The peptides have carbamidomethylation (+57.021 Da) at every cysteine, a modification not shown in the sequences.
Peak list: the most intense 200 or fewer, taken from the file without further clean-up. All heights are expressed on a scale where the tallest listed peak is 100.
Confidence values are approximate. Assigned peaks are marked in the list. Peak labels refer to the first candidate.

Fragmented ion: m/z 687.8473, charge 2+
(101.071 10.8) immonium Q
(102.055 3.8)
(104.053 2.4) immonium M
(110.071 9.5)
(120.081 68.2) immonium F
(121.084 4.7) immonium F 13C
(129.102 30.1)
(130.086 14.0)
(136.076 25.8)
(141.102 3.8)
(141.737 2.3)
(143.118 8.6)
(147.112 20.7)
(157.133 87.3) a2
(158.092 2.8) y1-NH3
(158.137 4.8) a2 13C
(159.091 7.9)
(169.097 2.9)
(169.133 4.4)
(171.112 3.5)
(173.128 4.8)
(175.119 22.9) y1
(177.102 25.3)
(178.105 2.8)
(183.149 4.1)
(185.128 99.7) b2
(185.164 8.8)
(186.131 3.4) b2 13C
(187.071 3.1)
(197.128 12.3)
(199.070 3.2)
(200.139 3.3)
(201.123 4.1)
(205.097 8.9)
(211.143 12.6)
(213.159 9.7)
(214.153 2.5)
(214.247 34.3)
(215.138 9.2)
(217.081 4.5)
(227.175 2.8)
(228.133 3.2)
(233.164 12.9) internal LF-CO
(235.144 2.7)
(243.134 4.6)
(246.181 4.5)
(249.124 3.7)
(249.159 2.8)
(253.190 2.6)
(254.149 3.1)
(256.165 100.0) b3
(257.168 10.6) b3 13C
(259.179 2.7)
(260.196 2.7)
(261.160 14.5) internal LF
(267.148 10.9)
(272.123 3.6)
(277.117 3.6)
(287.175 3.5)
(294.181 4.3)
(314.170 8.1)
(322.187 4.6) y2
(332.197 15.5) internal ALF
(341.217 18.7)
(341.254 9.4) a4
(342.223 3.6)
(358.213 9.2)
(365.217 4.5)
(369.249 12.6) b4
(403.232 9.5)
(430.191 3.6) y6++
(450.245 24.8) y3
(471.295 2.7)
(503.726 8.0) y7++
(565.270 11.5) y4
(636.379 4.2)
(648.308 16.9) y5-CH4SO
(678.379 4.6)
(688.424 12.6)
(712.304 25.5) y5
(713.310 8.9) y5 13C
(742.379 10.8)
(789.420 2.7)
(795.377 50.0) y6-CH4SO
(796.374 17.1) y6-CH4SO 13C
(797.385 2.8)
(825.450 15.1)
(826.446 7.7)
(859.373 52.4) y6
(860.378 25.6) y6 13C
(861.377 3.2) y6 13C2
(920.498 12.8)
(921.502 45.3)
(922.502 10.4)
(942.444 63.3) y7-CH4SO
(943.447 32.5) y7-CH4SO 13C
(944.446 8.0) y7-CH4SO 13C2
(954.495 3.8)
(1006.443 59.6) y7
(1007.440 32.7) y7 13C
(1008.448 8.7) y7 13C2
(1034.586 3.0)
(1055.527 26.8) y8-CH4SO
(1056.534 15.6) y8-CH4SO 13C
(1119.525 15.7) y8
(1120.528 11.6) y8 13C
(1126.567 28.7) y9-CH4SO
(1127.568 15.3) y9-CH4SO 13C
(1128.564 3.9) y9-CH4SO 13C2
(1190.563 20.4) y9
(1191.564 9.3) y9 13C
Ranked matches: {"ALALFFM(ox)DQFR": "99%"}
Modifications: oxidation on M7 | Molecular formula: C65H95N15O16S | Monoisotopic mass: 1373.6802 Da | Explained intensity: 67% | Bond coverage: 9 of 10 | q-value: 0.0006 | Measured neutral mass: 1373.680 Da | Order taken from the database: A1-L2

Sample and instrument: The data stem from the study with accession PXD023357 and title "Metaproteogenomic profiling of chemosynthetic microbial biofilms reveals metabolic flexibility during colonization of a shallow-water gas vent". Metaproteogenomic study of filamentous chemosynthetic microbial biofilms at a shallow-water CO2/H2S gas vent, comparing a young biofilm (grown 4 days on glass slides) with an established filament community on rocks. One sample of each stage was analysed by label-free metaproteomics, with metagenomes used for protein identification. Conditions of this sample: organism: microbial mat metagenome (Epsilon- and Gammaproteobacteria); material: filamentous microbial biofilm; setting: shallow-water marine gas vent, about 3 m depth; extract: total protein, Laemmli buffer and urea, in-gel trypsin digest; method: label-free nanoLC-MS/MS, C18, Q Exactive HF, data-dependent acquisition. Digestion enzyme: trypsin.